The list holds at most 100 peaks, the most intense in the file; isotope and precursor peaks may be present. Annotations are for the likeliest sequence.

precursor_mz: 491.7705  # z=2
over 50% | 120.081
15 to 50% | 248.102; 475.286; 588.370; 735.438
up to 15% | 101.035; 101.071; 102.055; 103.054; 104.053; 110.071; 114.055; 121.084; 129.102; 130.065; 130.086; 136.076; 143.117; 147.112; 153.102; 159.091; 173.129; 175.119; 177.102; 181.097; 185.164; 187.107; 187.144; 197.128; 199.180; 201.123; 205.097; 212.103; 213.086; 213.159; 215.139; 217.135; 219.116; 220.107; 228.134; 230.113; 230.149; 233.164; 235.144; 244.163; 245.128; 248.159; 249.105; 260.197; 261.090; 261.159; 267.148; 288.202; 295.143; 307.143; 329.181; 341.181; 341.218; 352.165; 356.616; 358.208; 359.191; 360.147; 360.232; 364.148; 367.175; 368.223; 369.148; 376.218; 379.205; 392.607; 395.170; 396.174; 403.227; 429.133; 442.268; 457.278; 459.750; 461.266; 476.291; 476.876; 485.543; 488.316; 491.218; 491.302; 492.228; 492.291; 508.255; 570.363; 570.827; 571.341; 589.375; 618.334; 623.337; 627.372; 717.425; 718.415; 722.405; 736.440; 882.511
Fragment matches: 147.112 (y(1)) | 248.159 (y(2)) | 376.218 (y(3)) | 475.286 (y(4)) | 588.370 (y(5)) | 735.438 (y(6)) | 368.223 (y(6)^2) | 882.511 (y(7)) | 101.035 (b(1)) | 248.102 (b(2)) | 395.170 (b(3)) | 508.255 (b(4)) | 129.102 (y(1)-H2O) | 130.086 (y(1)-NH3) | 230.149 (y(2)-H2O) | 358.208 (y(3)-H2O) | 359.191 (y(3)-NH3) | 457.278 (y(4)-H2O) | 570.363 (y(5)-H2O) | 571.341 (y(5)-NH3) | 717.425 (y(6)-H2O) | 718.415 (y(6)-NH3) | 220.107 (a(2)) | 367.175 (a(3)) | 185.164 (internal-LV-CO) | 212.103 (internal-QT-H2O) | 213.159 (internal-LV) | 228.134 (internal-VQ) | 230.113 (internal-QT) | 233.164 (internal-FL-CO) | 261.159 (internal-FL) | 267.148 (internal-FF-CO) | 295.143 (internal-FF) | 329.181 (internal-VQT) | 341.218 (internal-LVQ) | 442.268 (internal-LVQT) | 101.071 (Imm-Q) | 120.081 (Imm-F) | 121.084 (Imm-F+i) | 249.105 (b(2)+i) | 396.174 (b(3)+i) | 476.291 (y(4)+i) | 589.375 (y(5)+i) | 736.440 (y(6)+i)
Assignment: [Carbamyl]-GFFLVQTK (confident, 99%)
PTMs: carbamylation on the N-terminus; Calculated monoisotopic mass: 981.5284 Da; Precursor error: -2.0 ppm; Bond coverage: 7 of 7; From protein: Protein XRP2 (RP2, O75695); Organism: Homo sapiens; Measured neutral mass: 981.526 Da; Order not shown by the fragments: none

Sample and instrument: The sample under study is from Homo sapiens. Peptides were generated by digestion with trypsin. The spectra were recorded with HCD fragmentation.